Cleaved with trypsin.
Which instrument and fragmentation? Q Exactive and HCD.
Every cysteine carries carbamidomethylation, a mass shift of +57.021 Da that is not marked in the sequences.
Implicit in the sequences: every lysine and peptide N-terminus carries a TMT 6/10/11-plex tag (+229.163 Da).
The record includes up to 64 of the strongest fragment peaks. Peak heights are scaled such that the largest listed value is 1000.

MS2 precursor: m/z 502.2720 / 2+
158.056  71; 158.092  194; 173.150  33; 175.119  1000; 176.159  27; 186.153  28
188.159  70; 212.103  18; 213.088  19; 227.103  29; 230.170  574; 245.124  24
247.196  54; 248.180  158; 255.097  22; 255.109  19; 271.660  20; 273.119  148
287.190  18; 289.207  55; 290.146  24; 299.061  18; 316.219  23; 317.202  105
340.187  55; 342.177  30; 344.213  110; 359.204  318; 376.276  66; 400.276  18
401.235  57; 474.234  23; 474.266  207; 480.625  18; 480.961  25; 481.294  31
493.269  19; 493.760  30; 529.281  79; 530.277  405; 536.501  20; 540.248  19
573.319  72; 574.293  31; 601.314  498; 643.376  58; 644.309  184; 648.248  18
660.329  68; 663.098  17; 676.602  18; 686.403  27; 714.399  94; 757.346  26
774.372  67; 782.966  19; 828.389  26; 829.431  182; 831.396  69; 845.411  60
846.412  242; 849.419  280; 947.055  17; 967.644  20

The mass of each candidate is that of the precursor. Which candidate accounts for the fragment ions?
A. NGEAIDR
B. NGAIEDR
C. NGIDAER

A; NGEAIDR. Totals of matched b and y ions: 10 for A, 7 for B and 5 for C.

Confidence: 98%
Peak labels:
- 158.092: y1-NH3
- 175.119: y1
- 230.170: tag ion
- 273.119: y2-NH3
- 290.146: y2
- 316.219: a1
- 344.213: b1
- 401.235: b2
- 474.266: y4
- 493.269: p-H2O++
- 493.760: p-NH3++
- 530.277: b3
- 573.319: a4
- 601.314: b4
- 660.329: y6
- 686.403: a5
- 714.399: b5
- 829.431: b6